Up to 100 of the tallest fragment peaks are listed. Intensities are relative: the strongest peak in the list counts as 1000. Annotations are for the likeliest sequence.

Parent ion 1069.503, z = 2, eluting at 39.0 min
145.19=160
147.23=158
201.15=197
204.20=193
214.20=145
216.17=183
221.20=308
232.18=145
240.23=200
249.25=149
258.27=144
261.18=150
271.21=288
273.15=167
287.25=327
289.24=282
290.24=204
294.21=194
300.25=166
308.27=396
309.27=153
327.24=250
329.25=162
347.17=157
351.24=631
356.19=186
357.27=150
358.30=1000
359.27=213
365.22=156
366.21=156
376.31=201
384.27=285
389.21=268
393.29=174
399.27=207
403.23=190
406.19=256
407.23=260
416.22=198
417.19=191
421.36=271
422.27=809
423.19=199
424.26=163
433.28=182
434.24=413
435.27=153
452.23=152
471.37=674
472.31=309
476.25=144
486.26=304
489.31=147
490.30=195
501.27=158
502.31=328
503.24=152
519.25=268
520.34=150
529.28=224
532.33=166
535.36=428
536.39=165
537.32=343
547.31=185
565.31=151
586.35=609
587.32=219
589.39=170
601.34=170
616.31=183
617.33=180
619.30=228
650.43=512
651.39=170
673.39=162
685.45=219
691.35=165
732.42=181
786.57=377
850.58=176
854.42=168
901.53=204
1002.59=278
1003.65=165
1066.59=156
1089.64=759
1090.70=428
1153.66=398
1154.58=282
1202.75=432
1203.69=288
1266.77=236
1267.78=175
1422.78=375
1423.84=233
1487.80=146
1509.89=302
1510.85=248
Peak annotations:
147.23  y1 +K
294.21  y2 +M[Oxidation]
351.24  y3 +G
422.27  y4 +A
535.36  y5 +I
650.43  y6 +D
850.58  y8 +TV
1066.59  y10 +TD
1153.66  y11 +S
1266.77  y12 +L
221.20  b2 +YG
308.27  b3 +S
365.22  b4 +G
452.23  b5 +S
565.31  b6 +L
732.42  y7-NH3
347.17  b4-H2O
434.24  b5-H2O
547.31  b6-H2O
691.35  b8-H2O
854.42  b9-H2O
537.32  a6
423.19  y4 13C
435.27  b5-H2O 13C
536.39  y5 13C
651.39  y6 13C
1154.58  y11 13C
1267.78  y12 13C
Best match: YGSGSLSGYLSTDTVDIAGM[Oxidation]K
How sure: 99%
Lower-ranked matches: -
PTMs: oxidation on M20 | Calculated monoisotopic mass: 2136.9885 Da | Share of listed intensity explained: 30% | Cleavages seen: 15 of 20 | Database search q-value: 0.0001 | Protein match: Lysosomal aspartic protease (409341, A0A7M7R743) | Position in protein: 128-148 | Taxon: Apis mellifera | Neutral mass: 2136.991 Da | Order taken from the database: Y1-G2, S7-Y9, T12-D13, T14-V15

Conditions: The specimen is from Apis mellifera. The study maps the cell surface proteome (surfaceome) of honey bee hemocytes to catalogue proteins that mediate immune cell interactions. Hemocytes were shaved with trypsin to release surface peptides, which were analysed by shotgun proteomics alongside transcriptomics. Peptides were generated by digestion with trypsin. The instrument in this experiment was Orbitrap Exploris 240; ions were fragmented by HCD. Fragments were measured at unit resolution, so match them within 0.5 m/z.